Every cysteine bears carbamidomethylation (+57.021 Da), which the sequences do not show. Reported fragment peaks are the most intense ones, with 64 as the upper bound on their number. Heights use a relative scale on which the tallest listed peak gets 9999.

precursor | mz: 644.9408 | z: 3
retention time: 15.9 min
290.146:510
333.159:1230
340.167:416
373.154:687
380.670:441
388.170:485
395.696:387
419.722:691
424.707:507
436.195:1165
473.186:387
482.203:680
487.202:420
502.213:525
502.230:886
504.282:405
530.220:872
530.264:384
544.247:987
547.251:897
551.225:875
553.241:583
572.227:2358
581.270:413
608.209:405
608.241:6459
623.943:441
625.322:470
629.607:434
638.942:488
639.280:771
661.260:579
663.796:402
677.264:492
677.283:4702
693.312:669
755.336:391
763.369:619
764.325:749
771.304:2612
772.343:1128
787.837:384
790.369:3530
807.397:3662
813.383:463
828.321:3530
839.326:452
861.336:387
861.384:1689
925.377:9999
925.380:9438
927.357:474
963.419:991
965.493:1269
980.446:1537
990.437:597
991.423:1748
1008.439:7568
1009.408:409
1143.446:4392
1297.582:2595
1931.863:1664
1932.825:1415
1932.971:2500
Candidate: DKDGNFIW(+31.99)PGYGDNM(+15.99)R - fairly high, 90%
Modifications: dioxidation on W8 and oxidation on M15 | Molecular formula: C83H117N23O29S | Matched intensity: 57% | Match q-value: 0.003 | Measured neutral mass: 1931.801 Da | Stretches of unproven order: D1-D3, G4-N5, N14-R16
Marked peaks:
290.146:510 (?)
333.159:1230 (?)
340.167:416 (?)
373.154:687 (?)
380.670:441 (?)
388.170:485 (?)
395.696:387 (?)
419.722:691 (?)
424.707:507 (?)
436.195:1165 (y3)
473.186:387 (?)
482.203:680 (?)
487.202:420 (?)
502.213:525 (?)
502.230:886 (?)
504.282:405 (?)
530.220:872 (b5)
530.264:384 (?)
544.247:987 (b9-H2O²⁺)
547.251:897 (?)
551.225:875 (y4)
553.241:583 (b9²⁺)
572.227:2358 (y9²⁺)
581.270:413 (?)
608.209:405 (?)
608.241:6459 (y5)
623.943:441 (?)
625.322:470 (?)
629.607:434 (?)
638.942:488 (precursor-H2O³⁺)
639.280:771 (precursor-H2O³⁺+i)
661.260:579 (?)
663.796:402 (?)
677.264:492 (?)
677.283:4702 (b6)
693.312:669 (?)
755.336:391 (?)
763.369:619 (?)
764.325:749 (y7-CH4SO)
771.304:2612 (y6)
772.343:1128 (?)
787.837:384 (y13²⁺)
790.369:3530 (b7)
807.397:3662 (?)
813.383:463 (?)
828.321:3530 (y7)
839.326:452 (?)
861.336:387 (?)
861.384:1689 (y8-CH4SO)
925.377:9999 (?)
925.380:9438 (y8)
927.357:474 (?)
963.419:991 (?)
965.493:1269 (?)
980.446:1537 (a8)
990.437:597 (b8-H2O)
991.423:1748 (b8-NH3)
1008.439:7568 (b8)
1009.408:409 (?)
1143.446:4392 (y9)
1297.582:2595 (?)
1931.863:1664 (?)
1932.825:1415 (?)
1932.971:2500 (?)

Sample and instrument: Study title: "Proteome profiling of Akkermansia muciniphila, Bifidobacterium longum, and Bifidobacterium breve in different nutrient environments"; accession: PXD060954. Origin (species): Akkermansia muciniphila ATCC BAA-835. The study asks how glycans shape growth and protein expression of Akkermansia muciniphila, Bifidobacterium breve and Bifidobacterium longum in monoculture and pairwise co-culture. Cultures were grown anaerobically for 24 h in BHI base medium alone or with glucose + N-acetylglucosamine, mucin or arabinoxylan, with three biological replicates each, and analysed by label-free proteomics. Recorded for this sample: strain: ATCC BAA-835; treatment: monoculture; medium: BHI base medium; material: cell pellet; time: 24 h. Digested with trypsin. Spectra from timsTOF Pro.